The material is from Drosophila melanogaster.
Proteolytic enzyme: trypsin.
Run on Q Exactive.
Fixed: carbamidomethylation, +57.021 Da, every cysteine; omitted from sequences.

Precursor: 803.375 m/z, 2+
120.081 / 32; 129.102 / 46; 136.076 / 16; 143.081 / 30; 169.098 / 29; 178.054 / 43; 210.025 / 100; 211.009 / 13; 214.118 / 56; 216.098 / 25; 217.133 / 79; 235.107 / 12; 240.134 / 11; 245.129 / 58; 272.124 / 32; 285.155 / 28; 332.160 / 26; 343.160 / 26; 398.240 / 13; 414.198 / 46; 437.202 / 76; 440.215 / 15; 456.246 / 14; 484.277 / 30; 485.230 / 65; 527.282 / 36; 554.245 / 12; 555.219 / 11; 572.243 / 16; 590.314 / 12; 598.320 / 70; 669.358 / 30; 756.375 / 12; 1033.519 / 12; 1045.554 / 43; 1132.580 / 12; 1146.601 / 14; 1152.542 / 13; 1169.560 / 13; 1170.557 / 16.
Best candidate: AAAAEALASQGNNPFSS [confident]
Modifications: none; Chemical formula: C67H104N20O26; Calculated mass: 1604.7431 Da; Matched intensity: 45%; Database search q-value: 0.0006; Order taken from the database: S9-N13, P14-S17
Assignments: 120.081 is imm F, 143.081 is b2, 214.118 is b3, 272.124 is AAE internal, 285.155 is b4, 332.160 is PFS internal, 343.160 is AAAE internal, 414.198 is b5, 437.202 is y4, 485.230 is b6, 598.320 is b7, 669.358 is b8, 1152.542 is b13-NH3, 1169.560 is b13, 1170.557 is b13 M+1